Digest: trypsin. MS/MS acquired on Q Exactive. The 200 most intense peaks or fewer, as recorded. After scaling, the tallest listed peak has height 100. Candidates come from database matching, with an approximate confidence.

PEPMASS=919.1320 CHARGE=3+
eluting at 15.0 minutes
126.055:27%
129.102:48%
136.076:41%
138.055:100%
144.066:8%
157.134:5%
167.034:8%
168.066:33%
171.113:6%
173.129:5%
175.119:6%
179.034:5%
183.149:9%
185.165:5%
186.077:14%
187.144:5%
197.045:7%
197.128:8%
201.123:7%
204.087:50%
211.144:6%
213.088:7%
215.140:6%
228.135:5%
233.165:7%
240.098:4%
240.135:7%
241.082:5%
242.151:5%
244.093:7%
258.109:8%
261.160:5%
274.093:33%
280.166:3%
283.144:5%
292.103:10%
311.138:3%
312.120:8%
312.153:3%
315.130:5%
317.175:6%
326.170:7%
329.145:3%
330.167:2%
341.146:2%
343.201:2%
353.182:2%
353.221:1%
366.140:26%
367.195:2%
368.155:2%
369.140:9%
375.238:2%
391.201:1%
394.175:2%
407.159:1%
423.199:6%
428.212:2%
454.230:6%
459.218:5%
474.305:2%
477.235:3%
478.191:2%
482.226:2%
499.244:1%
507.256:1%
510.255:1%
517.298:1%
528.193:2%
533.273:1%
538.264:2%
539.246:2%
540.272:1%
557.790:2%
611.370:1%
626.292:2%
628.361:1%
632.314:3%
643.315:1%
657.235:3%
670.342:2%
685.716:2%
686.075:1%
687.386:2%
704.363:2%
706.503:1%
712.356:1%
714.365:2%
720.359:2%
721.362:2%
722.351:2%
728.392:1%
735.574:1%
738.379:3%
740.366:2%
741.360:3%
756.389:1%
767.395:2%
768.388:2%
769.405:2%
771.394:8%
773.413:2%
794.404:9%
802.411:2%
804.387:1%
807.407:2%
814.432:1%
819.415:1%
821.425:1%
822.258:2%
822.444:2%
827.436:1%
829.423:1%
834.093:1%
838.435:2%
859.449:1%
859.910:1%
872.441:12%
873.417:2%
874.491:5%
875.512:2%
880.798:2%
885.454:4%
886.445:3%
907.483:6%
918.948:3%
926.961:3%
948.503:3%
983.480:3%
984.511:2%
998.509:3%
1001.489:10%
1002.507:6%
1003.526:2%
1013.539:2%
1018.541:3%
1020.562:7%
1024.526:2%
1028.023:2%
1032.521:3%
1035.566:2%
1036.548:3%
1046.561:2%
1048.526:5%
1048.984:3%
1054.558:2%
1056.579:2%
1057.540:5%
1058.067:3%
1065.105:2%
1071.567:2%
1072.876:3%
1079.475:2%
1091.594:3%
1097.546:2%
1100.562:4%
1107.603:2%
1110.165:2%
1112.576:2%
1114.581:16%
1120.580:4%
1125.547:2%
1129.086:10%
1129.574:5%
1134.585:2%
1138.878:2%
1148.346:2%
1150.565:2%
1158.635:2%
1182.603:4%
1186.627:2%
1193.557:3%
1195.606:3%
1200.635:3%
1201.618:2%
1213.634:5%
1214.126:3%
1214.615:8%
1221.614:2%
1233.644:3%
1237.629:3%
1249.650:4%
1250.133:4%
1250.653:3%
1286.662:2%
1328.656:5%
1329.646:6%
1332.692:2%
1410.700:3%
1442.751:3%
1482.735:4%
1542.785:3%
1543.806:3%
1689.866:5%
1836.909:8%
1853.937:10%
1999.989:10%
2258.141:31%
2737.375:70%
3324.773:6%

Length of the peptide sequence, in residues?
The peptide is 25 residues long.

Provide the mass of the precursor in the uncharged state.
2754.374 Da, where the mass equals 3 times (m/z − 1.00728).

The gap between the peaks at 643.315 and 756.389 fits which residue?
The separation is 113.074, consistent with leucine or isoleucine (L/I) at residue mass 113.084.

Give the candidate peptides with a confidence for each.
1) QEAGLGSLFYFTLDVLETGCHVLSR (confidence 0.99)

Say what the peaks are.
136.08 → imm(Y)
1114.58 → y10
872.44 → y8
1999.99 → y17
1001.49 → y9
1129.09 → y20^2
369.14 → b4-17
258.11 → b2
312.12 → b3-17
771.39 → y7
175.12 → y1
228.14 → internal GLG
1213.63 → y11
1328.66 → y12
1048.53 → b10-18
242.15 → internal AGL
1689.87 → y15
241.08 → b2-17
240.10 → b2-18
1100.56 → y19^2
1249.65 → y23^2
885.45 → b9-18
1542.79 → y14
738.38 → b8-18
926.96 → y16^2
886.45 → b9-17
329.15 → b3
477.24 → internal FTLD
983.48 → y9-18
1410.70 → b13-17
1195.61 → y11-18
311.14 → b3-18
312.15 → internal TLD-18
482.23 → b5-17
539.25 → b6-17
330.17 → internal TLD
375.24 → y3
428.21 → y8-17^2
368.16 → b4-18
714.37 → y6
1097.55 → y10-17
474.31 → y4
538.26 → b6-18
557.79 → y10^2
643.32 → b7
728.39 → a8
611.37 → y5
756.39 → b8
499.24 → b5